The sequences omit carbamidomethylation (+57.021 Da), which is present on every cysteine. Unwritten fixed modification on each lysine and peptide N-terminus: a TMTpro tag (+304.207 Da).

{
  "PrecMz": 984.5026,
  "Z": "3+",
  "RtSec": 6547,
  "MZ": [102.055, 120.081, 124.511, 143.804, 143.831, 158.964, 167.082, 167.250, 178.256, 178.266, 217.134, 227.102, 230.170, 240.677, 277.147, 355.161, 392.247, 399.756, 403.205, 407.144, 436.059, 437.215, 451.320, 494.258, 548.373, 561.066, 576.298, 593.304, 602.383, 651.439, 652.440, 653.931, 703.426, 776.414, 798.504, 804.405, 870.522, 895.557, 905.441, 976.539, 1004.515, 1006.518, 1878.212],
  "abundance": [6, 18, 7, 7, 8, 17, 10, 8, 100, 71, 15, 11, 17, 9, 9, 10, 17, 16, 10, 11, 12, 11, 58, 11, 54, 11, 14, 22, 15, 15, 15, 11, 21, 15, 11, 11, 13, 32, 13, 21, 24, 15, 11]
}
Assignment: CQPNSIFGESMIEMGAPFSLK
Confidence: fairly confident
Alternative assignments: none
Elemental formula: C118[13C]14H209N27[15N]4O38S3
Theoretical neutral mass: 2950.4888 Da
Cleavages seen: 7 of 20
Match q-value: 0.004
Residues the ladder does not order: C1-Q2, P3-N4, S5-I6, F7-A16, S19-L20
Peak assignments:
451.320: y1
651.439: y3
798.504: y4
399.756: y4^2
895.557: y5
593.304: b2
804.405: b4
1004.515: b6
102.055: immonium E
120.081: immonium F

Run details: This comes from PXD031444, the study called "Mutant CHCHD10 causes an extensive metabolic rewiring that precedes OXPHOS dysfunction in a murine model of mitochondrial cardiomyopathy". Biological source: Mus musculus. Peptides were produced with trypsin as the protease. The spectra come from Orbitrap Fusion Lumos, and fragmentation was by HCD.